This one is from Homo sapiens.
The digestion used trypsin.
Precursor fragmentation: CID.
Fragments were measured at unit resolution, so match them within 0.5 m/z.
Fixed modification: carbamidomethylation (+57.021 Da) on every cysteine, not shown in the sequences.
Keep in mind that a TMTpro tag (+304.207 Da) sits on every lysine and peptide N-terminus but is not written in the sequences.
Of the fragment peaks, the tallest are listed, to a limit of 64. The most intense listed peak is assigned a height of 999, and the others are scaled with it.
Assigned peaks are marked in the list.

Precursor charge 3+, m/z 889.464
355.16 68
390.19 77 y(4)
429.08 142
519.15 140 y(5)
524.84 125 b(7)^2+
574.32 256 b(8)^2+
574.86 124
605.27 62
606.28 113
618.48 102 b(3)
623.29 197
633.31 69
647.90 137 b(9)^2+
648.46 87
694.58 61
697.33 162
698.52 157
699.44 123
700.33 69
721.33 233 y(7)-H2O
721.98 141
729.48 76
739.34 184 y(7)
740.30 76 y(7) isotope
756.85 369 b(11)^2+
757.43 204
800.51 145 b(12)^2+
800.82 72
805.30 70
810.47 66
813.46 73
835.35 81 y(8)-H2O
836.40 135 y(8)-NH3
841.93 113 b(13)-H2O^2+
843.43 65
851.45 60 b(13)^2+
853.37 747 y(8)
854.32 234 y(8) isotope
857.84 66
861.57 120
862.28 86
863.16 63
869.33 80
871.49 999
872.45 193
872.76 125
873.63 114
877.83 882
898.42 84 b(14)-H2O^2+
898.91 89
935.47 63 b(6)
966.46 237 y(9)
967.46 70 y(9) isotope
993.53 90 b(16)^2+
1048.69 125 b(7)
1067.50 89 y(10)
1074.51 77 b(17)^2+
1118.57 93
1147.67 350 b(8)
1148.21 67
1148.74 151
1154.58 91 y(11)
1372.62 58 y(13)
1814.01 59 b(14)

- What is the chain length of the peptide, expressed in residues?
  22 amino acid residues.

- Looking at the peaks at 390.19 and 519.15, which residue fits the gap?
  The two peaks differ by 128.96; this matches glutamate (E), residue mass 129.04.

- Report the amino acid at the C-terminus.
  Arginine, written R.

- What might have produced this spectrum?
    SLLGPYLVFM[Oxidation]ASTINGYEGTGR [99%]

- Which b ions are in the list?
  b3, b6, b7, b8, b9, b11, b12, b13, b14, b16 and b17.

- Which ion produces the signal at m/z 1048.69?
  The ion at m/z 1048.69 is b(7), corresponding to the first 7 residues (SLLGPYL), charge 1+.